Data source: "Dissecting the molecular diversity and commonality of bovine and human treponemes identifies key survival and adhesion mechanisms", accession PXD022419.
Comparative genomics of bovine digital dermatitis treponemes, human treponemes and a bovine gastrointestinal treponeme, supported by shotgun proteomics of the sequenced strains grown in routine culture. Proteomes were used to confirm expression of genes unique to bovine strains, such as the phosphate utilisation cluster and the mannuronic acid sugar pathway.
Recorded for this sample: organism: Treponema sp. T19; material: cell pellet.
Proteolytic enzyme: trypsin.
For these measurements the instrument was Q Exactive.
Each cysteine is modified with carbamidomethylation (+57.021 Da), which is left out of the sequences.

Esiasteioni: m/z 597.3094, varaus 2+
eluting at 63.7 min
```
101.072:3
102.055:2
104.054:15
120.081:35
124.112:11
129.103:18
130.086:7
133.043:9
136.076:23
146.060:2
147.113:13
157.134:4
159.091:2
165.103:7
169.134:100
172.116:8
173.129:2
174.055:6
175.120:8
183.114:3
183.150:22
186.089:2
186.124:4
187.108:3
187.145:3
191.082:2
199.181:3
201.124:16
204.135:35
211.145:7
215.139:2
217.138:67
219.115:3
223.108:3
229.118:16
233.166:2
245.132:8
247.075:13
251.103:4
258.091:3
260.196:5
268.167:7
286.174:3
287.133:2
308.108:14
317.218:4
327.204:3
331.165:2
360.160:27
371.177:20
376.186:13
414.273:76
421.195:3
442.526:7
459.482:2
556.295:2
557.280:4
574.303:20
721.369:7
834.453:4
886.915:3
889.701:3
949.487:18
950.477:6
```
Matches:
* IMDLFCPIGK - 0.99
Chemical formula: C54H88N12O14S2
Theoretical neutral mass: 1192.5984 Da
Error: +4.9 ppm
Bond coverage: 8 of 9
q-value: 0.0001
Protein: Transcription termination factor Rho (rho, A0AA87NL78)
Position in protein: 284-293
Precursor neutral mass: 1192.604 Da
Order not fixed by the main ion series: I1-M2
Peak annotations:
104.054  Imm-M
120.081  Imm-F
129.103  y(1)-H2O
130.086  y(1)-NH3
133.043  Imm-C(cam)
147.113  y(1)
183.150  PI-CO internal
186.124  y(2)-H2O
187.108  y(2)-NH3
201.124  DL-CO internal
204.135  y(2)
211.145  PI internal
217.138  a(2)
229.118  DL internal
245.132  b(2)
247.075  MD internal
258.091  CP internal
268.167  PIG internal
308.108  FC internal
317.218  y(3)
360.160  b(3)
371.177  CPI internal
376.186  DLF internal
414.273  y(4)
557.280  y(5)-NH3
574.303  y(5)
721.369  y(6)
834.453  y(7)
949.487  y(8)